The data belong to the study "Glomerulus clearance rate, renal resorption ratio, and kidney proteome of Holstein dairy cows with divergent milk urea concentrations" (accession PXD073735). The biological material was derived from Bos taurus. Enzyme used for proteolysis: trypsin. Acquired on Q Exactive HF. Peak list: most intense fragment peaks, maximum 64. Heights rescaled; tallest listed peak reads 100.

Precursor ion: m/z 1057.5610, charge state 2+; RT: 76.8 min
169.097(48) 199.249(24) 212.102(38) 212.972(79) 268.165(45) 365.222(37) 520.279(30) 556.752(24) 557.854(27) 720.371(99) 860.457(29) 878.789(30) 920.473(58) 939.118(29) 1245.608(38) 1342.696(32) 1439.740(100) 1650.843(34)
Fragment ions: y8 920.473; y12 1342.696; y13 1439.740; y13 2+ 720.371; y15 1650.843; b2 169.097; b3 268.165; b4 365.222; internal PN 212.102; internal PPPID 520.279
Likeliest peptide: PAVPVPNPPPIDPASLEEFK, 90%
Formula: C99H152N22O29 | Calculated monoisotopic mass: 2113.1096 Da | Precursor mass error: -1.0 ppm | Matched intensity: 65% | Bond coverage: 7 of 19 | Taxon: Bos taurus